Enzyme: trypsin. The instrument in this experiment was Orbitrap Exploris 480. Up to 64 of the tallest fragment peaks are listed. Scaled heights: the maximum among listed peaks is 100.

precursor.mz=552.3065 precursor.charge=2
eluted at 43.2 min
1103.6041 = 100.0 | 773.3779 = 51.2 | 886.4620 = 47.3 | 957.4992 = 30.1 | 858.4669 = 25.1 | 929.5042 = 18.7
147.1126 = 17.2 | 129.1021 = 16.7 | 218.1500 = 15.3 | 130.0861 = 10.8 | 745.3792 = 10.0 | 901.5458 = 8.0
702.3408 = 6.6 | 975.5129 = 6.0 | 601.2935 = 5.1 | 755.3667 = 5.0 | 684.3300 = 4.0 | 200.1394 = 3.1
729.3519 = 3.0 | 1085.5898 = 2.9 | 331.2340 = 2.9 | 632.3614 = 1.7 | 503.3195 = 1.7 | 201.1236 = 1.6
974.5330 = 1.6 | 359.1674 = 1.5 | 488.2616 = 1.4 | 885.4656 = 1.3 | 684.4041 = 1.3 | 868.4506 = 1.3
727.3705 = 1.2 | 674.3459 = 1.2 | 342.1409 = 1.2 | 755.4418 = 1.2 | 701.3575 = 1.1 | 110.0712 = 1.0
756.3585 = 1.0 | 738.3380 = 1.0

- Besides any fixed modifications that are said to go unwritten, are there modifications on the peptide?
  No, none.

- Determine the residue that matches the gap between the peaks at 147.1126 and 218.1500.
  Observed difference: 71.0374. Matching residue: alanine (A). Residue mass: 71.0371.

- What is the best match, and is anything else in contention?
  SDRLETALAK (0.99)

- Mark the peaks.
  129.10: y1-H2O
130.09: y1-NH3
147.11: y1
200.14: y2-H2O
201.12: y2-NH3
218.15: y2
331.23: y3
342.14: b3-NH3
359.17: b3
503.32: y5
601.29: b5
632.36: y6
674.35: a6
684.33: b6-H2O
702.34: b6
745.38: a7
755.37: b7-H2O
756.36: b7-NH3
773.38: b7
858.47: a8
868.45: b8-H2O
886.46: b8
901.55: y8
929.50: a9
957.50: b9
1103.60: p

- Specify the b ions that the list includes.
  b3, b5, b6, b7, b8 and b9.